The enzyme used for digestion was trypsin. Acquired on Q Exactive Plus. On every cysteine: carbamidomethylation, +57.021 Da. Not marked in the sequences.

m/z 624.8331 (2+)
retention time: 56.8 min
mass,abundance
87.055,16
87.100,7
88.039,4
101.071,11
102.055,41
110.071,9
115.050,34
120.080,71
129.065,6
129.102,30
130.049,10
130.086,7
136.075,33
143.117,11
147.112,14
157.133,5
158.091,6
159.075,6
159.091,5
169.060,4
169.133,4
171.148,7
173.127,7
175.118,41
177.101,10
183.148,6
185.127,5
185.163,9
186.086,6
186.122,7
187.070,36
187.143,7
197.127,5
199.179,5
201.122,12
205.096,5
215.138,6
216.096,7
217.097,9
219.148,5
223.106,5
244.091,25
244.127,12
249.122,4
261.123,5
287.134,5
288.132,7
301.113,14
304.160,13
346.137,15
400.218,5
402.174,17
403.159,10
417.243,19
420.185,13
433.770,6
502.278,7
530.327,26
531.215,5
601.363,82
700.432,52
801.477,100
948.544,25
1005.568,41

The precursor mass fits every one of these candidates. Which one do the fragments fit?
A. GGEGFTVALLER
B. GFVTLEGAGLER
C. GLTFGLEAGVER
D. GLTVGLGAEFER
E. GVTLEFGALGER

Candidate A. Totals of matched b and y ions: 12 for A, 4 for B, 2 for C, 2 for D and 2 for E.

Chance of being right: 0.99
Peaks accounted for: y7 801.477; y5 601.363; immonium F 120.080; y6 700.432; y9 1005.568; immonium E 102.055; y1 175.118; int. GE 187.070; b2 115.050; y4 530.327; y8 948.544; b3 244.091; y3 417.243; a2 87.055; b4 301.113; y2 304.160; int. TV 201.122; int. GF-CO 177.101; a3 216.096; int. TV-CO 173.127; int. GE-CO 159.075; y1-NH3 158.091; int. AL 185.127; int. GF 205.096; y2-NH3 287.134; int. AL-CO 157.133; b6-H2O 531.215; y3-NH3 400.218; int. GE-H2O 169.060; int. FT 249.122